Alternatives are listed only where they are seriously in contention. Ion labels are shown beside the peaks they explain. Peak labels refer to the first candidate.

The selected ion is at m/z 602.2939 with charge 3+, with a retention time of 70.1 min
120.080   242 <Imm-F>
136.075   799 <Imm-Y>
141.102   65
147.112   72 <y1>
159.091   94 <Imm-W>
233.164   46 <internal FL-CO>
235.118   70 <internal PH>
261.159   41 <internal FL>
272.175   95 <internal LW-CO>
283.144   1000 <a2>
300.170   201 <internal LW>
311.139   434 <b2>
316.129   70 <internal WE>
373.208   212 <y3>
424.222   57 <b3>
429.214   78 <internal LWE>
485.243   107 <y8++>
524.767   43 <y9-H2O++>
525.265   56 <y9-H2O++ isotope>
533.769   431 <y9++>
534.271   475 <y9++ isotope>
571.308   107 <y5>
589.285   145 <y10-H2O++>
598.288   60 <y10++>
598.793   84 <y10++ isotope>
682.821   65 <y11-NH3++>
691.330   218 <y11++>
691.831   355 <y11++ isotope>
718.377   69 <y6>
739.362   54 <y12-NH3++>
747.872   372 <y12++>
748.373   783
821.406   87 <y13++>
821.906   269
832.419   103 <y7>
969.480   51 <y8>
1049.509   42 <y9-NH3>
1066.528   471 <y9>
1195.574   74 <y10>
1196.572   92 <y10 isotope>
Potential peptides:
- YFLWEPHNFPTPEK	99%
Calculated monoisotopic mass: 1803.8621 Da
Intensity explained: 86%
Precursor neutral mass: 1803.860 Da
Residues the ladder does not order: P10-T11, P12-E13

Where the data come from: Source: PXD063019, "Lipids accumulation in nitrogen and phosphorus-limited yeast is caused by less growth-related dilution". Species listed for the study: Yarrowia lipolytica and Rhodotorula toruloides. Sample conditions: strain: IFO0880; material: cells; method: label-free data-dependent acquisition, Orbitrap Fusion Lumos. For digestion, trypsin was used. Fragmentation used: HCD.